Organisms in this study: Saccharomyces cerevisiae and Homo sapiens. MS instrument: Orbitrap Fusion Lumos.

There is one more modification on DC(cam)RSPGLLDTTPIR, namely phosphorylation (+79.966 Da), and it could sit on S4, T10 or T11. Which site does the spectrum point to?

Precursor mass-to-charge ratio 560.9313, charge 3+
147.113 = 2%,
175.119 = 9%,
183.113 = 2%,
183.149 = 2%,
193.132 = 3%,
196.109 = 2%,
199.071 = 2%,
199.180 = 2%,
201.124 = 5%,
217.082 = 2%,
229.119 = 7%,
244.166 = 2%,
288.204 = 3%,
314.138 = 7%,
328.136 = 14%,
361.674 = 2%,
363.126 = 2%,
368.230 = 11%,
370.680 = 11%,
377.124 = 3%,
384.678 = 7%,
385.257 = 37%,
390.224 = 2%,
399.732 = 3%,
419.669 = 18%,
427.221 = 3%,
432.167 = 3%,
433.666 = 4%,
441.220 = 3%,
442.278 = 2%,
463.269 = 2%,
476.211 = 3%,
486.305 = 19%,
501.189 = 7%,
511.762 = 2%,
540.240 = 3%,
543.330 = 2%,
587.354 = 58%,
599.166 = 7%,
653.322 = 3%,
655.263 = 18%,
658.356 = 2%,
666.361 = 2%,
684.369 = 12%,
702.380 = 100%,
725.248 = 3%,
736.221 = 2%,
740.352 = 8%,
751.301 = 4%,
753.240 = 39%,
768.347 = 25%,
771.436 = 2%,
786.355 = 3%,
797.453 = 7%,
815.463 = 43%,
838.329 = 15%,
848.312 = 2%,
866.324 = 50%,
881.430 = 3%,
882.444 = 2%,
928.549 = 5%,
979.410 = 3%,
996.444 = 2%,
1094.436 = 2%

The modification is on S4: DC(cam)RS(ph)PGLLDTTPIR. Looking at y5 at 587.354, y6 at 702.380 and b7 at 866.324, the match is with S4, not with T10. S4 fits y5 at 587.354, y6 at 702.380 and b7 at 866.324; the alternative, T11, fails to.

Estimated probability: 0.99
Fragment annotation: y1 at 175.119, y3++ at 193.132, DT-H2O internal at 199.071, LD-CO internal at 201.124, DT internal at 217.082, LD internal at 229.119, y2 at 288.204, b6-H3PO4++ at 328.136, y3-NH3 at 368.230, b6++ at 377.124, b7-H3PO4++ at 384.678, y3 at 385.257, b3 at 432.167, b7++ at 433.666, b8-H3PO4++ at 441.220, y4 at 486.305, b4-H3PO4 at 501.189, y5 at 587.354, b4 at 599.166, b6-H3PO4 at 655.263, y6-H2O at 684.369, y6 at 702.380, a6 at 725.248, b6-NH3 at 736.221, b6 at 753.240, b7-H3PO4 at 768.347, y7-H2O at 797.453, y7 at 815.463, a7 at 838.329, b7-H2O at 848.312, b7 at 866.324, b8-H3PO4 at 881.430, b8-H3PO4 M+1 at 882.444, y8 at 928.549, b8 at 979.410, b9 at 1094.436